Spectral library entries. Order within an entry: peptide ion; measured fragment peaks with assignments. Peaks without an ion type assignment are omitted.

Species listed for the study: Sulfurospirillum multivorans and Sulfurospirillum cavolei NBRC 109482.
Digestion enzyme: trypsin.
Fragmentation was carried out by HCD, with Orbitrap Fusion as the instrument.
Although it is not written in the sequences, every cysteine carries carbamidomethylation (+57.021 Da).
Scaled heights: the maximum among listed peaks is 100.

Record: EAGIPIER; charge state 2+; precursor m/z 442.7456
picco 173.092 int. 8 "a2"
picco 175.119 int. 13 "y1"
picco 183.076 int. 12 "b2-H2O"
picco 183.149 int. 5 "int. IP-CO"
picco 201.087 int. 3 "b2"
picco 211.144 int. 3 "int. IP"
picco 240.098 int. 2 "b3-H2O"
picco 257.653 int. 15 "y4(2+)"
picco 258.108 int. 10 "b3"
picco 287.135 int. 3 "y2-NH3"
picco 304.161 int. 4 "y2"
picco 340.187 int. 2 "int. PIE"
picco 417.245 int. 5 "y3"
picco 496.288 int. 1 "y4-H2O"
picco 497.272 int. 7 "y4-NH3"
picco 514.298 int. 100 "y4"
picco 627.383 int. 1 "y5"
picco 684.404 int. 15 "y6"
picco 755.441 int. 2 "y7"
Confidence: confident

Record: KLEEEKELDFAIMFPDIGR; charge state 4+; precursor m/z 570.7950
picco 104.053 int. 6 "imm. M"
picco 120.081 int. 100 "imm. F"
picco 157.134 int. 3 "int. AI-CO"
picco 158.092 int. 2 "y1-NH3"
picco 175.119 int. 9 "y1"
picco 185.092 int. 2 "int. PD-CO"
picco 185.128 int. 3 "int. AI"
picco 201.123 int. 4 "int. LD-CO"
picco 213.087 int. 7 "int. PD"
picco 215.114 int. 2 "y2-NH3"
picco 215.139 int. 3 "int. LE-CO"
picco 219.113 int. 3 "int. FA"
picco 229.118 int. 2 "int. LD"
picco 231.097 int. 2 "int. EE-CO"
picco 232.140 int. 3 "y2"
picco 235.108 int. 4 "int. DF-CO"
picco 242.186 int. 2 "b2"
picco 243.134 int. 3 "int. LE"
picco 259.092 int. 2 "int. EE"
picco 263.103 int. 4 "int. DF"
picco 279.156 int. 38 "y5(2+)"
picco 334.140 int. 5 "int. DFA"
picco 345.224 int. 39 "y3"
picco 352.690 int. 6 "y6(2+)"
picco 371.229 int. 4 "b3"
picco 447.224 int. 2 "int. LDFA"
picco 460.252 int. 19 "y4"
picco 500.272 int. 5 "b4"
picco 540.279 int. 2 "y5-NH3"
picco 557.305 int. 86 "y5"
picco 557.785 int. 5 "b9(2+)"
picco 629.315 int. 5 "b5"
picco 631.321 int. 6 "b10(2+)"
picco 657.833 int. 5 "b11-H2O(2+)"
picco 666.839 int. 25 "b11(2+)"
picco 704.374 int. 23 "y6"
picco 714.375 int. 2 "b12-H2O(2+)"
picco 723.381 int. 12 "b12(2+)"
picco 757.410 int. 3 "b6"
picco 788.901 int. 3 "b13(2+)"
picco 835.414 int. 14 "y7"
picco 886.452 int. 4 "b7"
picco 999.537 int. 4 "b8"
picco 1114.565 int. 5 "b9"
picco 1261.633 int. 2 "b10"
picco 1332.670 int. 5 "b11"
Confidence: confident

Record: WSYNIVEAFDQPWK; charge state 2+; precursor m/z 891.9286
picco 120.081 int. 25 "imm. F"
picco 129.102 int. 30 "y1-H2O"
picco 130.086 int. 11 "y1-NH3"
picco 136.076 int. 59 "imm. Y"
picco 147.113 int. 20 "y1"
picco 159.092 int. 61 "imm. W"
picco 173.092 int. 8 "int. EA-CO"
picco 200.139 int. 13 "int. NI-CO"
picco 201.087 int. 5 "int. EA"
picco 201.123 int. 10 "int. VE-CO"
picco 223.108 int. 5 "int. SY-CO"
picco 228.134 int. 13 "int. NI"
picco 229.118 int. 10 "int. VE"
picco 244.093 int. 5 "int. DQ"
picco 246.124 int. 7 "a2"
picco 250.119 int. 5 "int. YN-CO"
picco 251.102 int. 6 "int. SY"
picco 256.108 int. 20 "b2-H2O"
picco 256.145 int. 7 "int. PW-CO"
picco 274.118 int. 32 "b2"
picco 278.113 int. 27 "int. YN"
picco 284.139 int. 18 "int. PW"
picco 300.155 int. 6 "int. VEA"
picco 333.192 int. 14 "y2"
picco 365.146 int. 14 "int. SYN"
picco 391.197 int. 13 "int. YNI"
picco 412.235 int. 6 "y3-H2O"
picco 419.171 int. 20 "b3-H2O"
picco 430.245 int. 79 "y3"
picco 478.230 int. 12 "int. SYNI"
picco 534.199 int. 23 "b4-NH3"
picco 540.293 int. 10 "y4-H2O"
picco 541.277 int. 30 "y4-NH3"
picco 551.225 int. 21 "b4"
picco 558.304 int. 21 "y4"
picco 636.313 int. 13 "a5"
picco 647.282 int. 10 "b5-NH3"
picco 664.310 int. 19 "b5"
picco 673.331 int. 14 "y5"
picco 746.352 int. 5 "b6-NH3"
picco 763.379 int. 5 "b6"
picco 820.400 int. 22 "y6"
picco 1002.470 int. 11 "y8-H2O"
picco 1020.480 int. 63 "y8"
picco 1119.547 int. 100 "y9"
picco 1232.632 int. 21 "y10"
picco 1346.676 int. 24 "y11"
picco 1509.741 int. 9 "y12"
picco 1596.767 int. 6 "y13"
picco 1597.772 int. 7 "y13 13C"
Confidence: confident